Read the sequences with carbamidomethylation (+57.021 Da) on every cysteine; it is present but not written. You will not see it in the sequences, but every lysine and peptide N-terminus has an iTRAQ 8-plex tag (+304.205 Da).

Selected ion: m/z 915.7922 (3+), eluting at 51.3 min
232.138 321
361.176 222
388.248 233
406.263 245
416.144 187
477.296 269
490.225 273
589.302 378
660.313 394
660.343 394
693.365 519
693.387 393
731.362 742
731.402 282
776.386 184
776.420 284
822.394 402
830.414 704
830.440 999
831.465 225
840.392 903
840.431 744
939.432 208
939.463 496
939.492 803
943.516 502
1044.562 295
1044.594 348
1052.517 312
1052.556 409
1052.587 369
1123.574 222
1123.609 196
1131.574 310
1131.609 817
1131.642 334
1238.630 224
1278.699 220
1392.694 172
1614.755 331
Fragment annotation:
y2: 232.138
y3: 361.176
b1: 406.263
b2: 477.296
y4: 490.225
y5: 589.302
y6: 660.343
b4: 693.365
y7: 731.362
b5-H2O: 822.394
y8: 830.440
b5: 840.392
b6: 939.463
y9: 943.516
y10: 1044.562
b7: 1052.556
b8: 1123.609
y11: 1131.609
b9: 1238.630
y13: 1392.694
b12: 1614.755
Match: TASEM[Oxidation]VLADDNFSTIVAAVEEGR (0.99)
Elemental formula: C109[13C]7H189N30[15N]O43S
Calculated monoisotopic mass: 2744.3481 Da
Intensity explained: 57%
Backbone bonds with an ion: 19 of 22

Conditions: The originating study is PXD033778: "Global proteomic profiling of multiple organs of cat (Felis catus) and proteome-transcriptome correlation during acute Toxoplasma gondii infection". This one is from Felis catus. Experimental condition: time: 7 days post-infection. The digesting enzyme was trypsin. Instrument for these spectra: TripleTOF 5600.